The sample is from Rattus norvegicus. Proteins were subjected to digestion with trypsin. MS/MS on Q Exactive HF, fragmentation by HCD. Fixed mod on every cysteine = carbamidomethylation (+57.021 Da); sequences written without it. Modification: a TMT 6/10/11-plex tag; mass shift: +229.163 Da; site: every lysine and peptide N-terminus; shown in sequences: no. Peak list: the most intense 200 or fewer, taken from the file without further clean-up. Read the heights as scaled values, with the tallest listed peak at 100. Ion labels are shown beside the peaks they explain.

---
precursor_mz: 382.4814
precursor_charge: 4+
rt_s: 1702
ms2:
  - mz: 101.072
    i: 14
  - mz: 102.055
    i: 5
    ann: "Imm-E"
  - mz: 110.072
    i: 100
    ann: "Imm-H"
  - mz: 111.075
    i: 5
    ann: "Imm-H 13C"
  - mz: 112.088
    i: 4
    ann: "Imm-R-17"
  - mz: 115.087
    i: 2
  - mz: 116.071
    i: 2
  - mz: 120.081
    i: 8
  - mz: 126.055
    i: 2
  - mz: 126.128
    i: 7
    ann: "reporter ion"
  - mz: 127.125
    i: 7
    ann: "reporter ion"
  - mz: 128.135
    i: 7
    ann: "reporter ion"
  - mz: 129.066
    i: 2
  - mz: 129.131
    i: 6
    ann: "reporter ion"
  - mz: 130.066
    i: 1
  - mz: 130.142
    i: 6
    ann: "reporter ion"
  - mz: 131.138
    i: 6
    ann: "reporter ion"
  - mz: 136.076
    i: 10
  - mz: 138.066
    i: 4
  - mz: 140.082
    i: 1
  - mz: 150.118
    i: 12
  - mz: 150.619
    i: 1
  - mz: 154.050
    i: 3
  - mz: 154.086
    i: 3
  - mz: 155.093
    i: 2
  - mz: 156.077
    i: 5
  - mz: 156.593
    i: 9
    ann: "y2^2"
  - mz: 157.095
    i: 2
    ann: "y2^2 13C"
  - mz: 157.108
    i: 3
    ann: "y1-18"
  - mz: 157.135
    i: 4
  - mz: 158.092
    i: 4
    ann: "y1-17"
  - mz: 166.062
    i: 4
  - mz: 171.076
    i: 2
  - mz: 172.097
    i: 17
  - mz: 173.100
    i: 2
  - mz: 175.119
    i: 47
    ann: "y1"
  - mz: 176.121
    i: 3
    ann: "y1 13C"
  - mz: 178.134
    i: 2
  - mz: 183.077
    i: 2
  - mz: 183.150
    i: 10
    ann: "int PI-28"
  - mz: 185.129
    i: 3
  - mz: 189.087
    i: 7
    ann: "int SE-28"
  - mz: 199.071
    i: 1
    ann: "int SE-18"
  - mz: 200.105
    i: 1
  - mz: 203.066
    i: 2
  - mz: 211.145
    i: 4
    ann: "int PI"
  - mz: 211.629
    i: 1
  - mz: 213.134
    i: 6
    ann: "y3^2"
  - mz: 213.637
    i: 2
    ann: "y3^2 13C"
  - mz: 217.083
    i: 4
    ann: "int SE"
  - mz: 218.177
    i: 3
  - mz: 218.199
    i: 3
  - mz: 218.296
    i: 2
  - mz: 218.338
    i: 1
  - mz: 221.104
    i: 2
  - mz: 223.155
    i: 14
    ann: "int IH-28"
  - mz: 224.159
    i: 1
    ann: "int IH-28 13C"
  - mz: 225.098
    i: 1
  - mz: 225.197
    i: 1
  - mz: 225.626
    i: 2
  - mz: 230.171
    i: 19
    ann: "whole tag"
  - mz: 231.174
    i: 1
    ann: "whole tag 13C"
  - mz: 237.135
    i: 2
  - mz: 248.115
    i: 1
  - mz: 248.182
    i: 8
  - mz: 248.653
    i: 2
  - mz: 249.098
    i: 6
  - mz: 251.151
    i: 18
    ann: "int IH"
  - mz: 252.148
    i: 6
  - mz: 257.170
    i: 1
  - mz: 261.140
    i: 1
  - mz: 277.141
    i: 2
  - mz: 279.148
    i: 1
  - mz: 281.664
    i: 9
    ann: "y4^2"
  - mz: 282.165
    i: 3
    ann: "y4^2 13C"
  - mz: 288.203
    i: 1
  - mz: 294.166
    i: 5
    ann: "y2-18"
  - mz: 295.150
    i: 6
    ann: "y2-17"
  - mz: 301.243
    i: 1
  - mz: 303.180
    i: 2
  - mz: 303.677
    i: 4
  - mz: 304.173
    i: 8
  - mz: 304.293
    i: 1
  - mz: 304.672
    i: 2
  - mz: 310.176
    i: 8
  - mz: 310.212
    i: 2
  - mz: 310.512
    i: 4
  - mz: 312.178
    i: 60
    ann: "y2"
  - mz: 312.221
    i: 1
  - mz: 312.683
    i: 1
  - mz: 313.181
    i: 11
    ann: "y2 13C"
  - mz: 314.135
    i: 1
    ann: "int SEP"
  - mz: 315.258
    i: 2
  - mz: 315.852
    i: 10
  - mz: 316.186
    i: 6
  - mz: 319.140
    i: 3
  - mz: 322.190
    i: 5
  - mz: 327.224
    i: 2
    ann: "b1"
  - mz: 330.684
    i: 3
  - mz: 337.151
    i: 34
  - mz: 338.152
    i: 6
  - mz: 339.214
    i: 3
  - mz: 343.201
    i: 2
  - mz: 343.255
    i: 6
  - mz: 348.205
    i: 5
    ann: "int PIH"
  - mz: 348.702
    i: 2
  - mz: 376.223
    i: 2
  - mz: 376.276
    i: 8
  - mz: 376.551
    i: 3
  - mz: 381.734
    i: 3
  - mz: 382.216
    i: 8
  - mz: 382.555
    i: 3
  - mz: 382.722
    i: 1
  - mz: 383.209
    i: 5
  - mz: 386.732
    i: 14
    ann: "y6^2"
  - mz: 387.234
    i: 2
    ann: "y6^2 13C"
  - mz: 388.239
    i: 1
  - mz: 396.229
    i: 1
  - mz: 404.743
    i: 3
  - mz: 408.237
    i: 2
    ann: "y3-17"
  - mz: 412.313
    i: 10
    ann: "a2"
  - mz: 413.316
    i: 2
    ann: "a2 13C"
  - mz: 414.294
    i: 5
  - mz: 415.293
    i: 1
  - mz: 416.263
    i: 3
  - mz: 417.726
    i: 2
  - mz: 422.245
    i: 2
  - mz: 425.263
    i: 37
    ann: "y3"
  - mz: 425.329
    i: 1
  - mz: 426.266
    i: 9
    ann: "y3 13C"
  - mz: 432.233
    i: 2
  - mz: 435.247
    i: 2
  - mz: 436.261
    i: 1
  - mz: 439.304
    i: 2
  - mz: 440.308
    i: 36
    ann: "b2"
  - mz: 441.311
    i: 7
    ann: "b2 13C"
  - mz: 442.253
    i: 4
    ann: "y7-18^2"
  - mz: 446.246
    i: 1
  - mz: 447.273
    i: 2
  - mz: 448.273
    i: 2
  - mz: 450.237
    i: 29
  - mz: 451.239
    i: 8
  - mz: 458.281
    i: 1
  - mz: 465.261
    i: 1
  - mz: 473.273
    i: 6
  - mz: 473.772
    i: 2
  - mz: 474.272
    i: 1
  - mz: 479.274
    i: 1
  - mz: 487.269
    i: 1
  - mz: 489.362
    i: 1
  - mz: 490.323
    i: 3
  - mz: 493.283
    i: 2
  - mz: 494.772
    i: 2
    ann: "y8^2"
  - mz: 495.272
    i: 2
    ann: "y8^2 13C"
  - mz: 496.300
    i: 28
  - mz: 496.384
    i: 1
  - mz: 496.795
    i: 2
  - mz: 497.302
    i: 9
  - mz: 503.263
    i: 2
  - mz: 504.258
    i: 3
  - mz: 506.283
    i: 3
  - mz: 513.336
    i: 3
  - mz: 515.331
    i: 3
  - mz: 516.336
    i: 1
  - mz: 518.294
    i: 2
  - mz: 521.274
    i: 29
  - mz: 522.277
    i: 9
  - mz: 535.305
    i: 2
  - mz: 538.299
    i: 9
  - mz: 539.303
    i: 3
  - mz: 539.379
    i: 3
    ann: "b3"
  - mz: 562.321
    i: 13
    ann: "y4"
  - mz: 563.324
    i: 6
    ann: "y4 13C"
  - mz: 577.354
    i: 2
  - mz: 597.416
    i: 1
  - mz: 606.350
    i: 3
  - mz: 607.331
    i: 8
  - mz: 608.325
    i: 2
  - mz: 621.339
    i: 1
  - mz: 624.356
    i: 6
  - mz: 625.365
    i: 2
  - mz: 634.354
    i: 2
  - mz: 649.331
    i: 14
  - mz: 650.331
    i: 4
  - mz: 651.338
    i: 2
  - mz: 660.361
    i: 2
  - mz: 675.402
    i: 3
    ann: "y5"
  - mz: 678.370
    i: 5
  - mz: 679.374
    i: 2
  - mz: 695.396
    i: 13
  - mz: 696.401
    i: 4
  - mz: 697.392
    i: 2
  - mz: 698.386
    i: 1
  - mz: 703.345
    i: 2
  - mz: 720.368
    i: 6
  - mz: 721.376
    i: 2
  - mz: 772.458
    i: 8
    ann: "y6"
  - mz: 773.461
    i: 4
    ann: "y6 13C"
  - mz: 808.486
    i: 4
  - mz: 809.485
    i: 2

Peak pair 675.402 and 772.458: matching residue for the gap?
With a residue mass of 97.053, proline (P) matches the gap of 97.056.

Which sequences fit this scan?
PLVSEPIHIHR (99%)

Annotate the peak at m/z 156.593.
Identity of m/z 156.593: y2^2 - the last 2 residues (HR), charge 2+.

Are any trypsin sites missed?
None.

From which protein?
Inositol hexakisphosphate and diphosphoinositol-pentakisphosphate kinase (Ppip5k2, A0ABK0LQY2), residues 949 to 959.

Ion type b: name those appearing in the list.
b1, b2 and b3.